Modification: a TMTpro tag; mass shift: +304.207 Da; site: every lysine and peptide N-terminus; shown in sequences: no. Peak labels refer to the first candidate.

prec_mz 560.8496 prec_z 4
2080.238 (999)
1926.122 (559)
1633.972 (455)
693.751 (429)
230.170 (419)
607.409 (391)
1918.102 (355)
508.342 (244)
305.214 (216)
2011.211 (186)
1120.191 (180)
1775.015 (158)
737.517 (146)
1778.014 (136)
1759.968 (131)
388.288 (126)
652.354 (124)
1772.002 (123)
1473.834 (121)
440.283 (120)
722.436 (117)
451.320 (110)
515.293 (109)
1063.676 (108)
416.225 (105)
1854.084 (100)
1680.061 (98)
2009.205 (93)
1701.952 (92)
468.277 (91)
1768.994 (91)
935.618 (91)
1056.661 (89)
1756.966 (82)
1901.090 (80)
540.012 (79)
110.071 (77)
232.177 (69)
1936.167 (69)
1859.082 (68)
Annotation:
| m/z | ion |
|---|---|
| 305.214 | tag ion |
| 440.283 | a1+ |
| 451.320 | y1+ |
| 468.277 | b1+ |
| 508.342 | y2+ |
| 607.409 | y3+ |
| 722.436 | y4+ |
| 1633.972 | b6+ |
Call: YKGKEDVGK (confident)
Mods: only the fixed ones
Chemical formula: C77[13C]28H174N16[15N]8O27
Precursor mass error: +0.5 ppm
Share of listed intensity explained: 23%
Backbone bonds with an ion: 5 of 8
Protein: Protein RER1 (Rer1, Q9CQU3)
Location: 184-192
Protein's organism: Mus musculus
Measured neutral mass: 2239.369 Da
Stretches of unproven order: K2-E5

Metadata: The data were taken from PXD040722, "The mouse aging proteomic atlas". The sample is from Mus musculus. The sample was digested using trypsin. The data come from Orbitrap Fusion Lumos.